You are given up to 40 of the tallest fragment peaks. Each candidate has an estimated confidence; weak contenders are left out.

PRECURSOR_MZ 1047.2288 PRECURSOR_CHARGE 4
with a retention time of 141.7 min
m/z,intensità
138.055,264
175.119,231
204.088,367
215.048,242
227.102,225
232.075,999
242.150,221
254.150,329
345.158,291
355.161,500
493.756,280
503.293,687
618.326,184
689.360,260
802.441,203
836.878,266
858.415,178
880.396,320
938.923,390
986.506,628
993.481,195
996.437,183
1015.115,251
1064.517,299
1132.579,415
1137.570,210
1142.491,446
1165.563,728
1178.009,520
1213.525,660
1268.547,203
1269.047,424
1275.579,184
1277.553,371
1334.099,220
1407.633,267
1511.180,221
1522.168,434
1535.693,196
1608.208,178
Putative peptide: no peptide assigned
Neutral mass: 4184.886 Da

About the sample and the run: Derived from Homo sapiens. The digestion used trypsin. Tandem mass spectra were obtained on Orbitrap Fusion Lumos by means of HCD fragmentation.